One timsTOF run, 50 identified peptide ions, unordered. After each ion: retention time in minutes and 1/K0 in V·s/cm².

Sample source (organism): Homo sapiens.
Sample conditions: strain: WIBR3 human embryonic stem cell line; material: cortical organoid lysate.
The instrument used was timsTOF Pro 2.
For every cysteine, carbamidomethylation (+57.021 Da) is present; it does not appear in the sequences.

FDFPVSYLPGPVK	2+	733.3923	72.3	0.957
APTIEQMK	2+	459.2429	17.2	0.789
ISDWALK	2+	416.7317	31.4	0.749
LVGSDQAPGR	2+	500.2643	11.1	0.808
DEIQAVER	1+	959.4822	18.3	1.290
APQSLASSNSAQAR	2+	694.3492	10.4	0.923
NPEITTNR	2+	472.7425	8.8	0.761
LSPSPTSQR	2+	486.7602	8.4	0.784
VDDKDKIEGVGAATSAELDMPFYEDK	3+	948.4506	60.7	0.974
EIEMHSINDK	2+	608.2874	16.0	0.899
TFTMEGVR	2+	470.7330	28.5	0.804
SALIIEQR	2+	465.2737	26.1	0.792
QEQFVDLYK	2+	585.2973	42.3	0.891
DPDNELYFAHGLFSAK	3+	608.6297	64.2	0.868
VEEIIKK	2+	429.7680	8.4	0.739
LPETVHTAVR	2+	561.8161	16.0	0.888
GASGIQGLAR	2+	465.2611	19.2	0.779
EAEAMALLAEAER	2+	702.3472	58.7	0.952
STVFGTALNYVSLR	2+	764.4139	68.8	0.985
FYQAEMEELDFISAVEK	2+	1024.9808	80.9	1.102
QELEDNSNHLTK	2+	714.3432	10.7	0.941
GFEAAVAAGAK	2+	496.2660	25.0	0.819
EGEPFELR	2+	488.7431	35.8	0.793
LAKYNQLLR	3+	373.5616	24.8	0.711
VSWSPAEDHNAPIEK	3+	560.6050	30.5	0.762
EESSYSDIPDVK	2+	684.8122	34.3	0.918
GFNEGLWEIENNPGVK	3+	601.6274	59.9	0.782
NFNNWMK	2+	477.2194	33.0	0.781
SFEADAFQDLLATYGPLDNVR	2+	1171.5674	95.6	1.204
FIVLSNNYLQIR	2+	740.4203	65.9	0.994
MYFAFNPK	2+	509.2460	47.9	0.813
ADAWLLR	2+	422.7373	43.2	0.741
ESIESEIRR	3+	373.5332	17.9	0.676
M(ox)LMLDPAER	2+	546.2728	36.6	0.844
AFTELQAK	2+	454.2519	21.1	0.784
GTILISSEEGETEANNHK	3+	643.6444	26.4	0.889
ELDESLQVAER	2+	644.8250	35.6	0.906
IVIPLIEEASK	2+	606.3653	62.9	0.879
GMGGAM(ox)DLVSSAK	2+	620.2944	28.4	0.884
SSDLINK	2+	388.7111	25.0	0.712
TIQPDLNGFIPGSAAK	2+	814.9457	59.0	1.026
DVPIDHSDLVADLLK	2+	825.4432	70.9	1.049
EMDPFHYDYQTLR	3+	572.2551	53.7	0.802
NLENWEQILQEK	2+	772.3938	64.2	0.992
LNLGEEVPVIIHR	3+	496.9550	55.7	0.766
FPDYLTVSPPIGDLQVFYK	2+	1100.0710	93.6	1.204
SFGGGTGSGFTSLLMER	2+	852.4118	64.8	1.039
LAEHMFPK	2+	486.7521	21.4	0.841
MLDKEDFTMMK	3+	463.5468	41.7	0.749
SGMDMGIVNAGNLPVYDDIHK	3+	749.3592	63.0	0.912